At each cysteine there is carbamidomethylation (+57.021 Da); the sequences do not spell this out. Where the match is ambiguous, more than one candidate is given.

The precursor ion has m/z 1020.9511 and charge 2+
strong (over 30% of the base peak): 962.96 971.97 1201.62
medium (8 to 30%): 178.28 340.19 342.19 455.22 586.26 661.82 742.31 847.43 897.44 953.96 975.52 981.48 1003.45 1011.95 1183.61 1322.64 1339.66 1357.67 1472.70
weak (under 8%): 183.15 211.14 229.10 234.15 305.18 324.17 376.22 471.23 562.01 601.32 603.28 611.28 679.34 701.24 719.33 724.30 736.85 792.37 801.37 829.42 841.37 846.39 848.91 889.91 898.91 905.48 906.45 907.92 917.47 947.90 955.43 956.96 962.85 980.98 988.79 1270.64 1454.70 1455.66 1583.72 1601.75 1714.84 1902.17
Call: MPIEDSS[+79.9663]PEKGREEAASK (0.95)
Modified residues: phosphorylation on S7
Monoisotopic mass: 2039.8871 Da
Precursor mass error: +0.3 ppm
Share of listed intensity explained: 60%
Cleavages seen: 12 of 17
Measured neutral mass: 2039.888 Da
Fragment assignments:
| m/z | ion |
|---|---|
| 183.15 | int(PI-CO) |
| 211.14 | int(PI) |
| 229.10 | b_2 |
| 234.15 | y_2 |
| 305.18 | y_3 |
| 324.17 | b_3-H2O |
| 340.19 | int(PIE) |
| 342.19 | b_3 |
| 376.22 | y_4 |
| 455.22 | int(PIED) |
| 471.23 | b_4 |
| 586.26 | b_5 |
| 601.32 | y_11^2 |
| 679.34 | y_13-H3PO4^2 |
| 736.85 | y_14-H3PO4^2 |
| 742.31 | b_7-H3PO4 |
| 801.37 | y_15-H3PO4^2 |
| 829.42 | y_8-H2O |
| 847.43 | y_8 |
| 898.91 | b_17-H3PO4^2 |
| 906.45 | y_17-H3PO4^2 |
| 947.90 | b_17^2 |
| 955.43 | y_17^2 |
| 971.97 | p-H3PO4^2 |
| 975.52 | y_9 |
| 1011.95 | p-H2O^2 |
| 1183.61 | y_11-H2O |
| 1201.62 | y_11 |
| 1270.64 | y_12-H3PO4 |
| 1357.67 | y_13-H3PO4 |
| 1455.66 | y_13 |
| 1472.70 | y_14-H3PO4 |
| 1601.75 | y_15-H3PO4 |
| 1714.84 | y_16-H3PO4 |

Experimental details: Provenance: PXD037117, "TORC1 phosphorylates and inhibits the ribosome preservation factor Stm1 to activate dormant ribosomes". The study's record names Saccharomyces cerevisiae and Homo sapiens. Sample conditions: extract: phosphopeptides (Fe(III)-IMAC enrichment). The spectra were recorded on Orbitrap Fusion Lumos.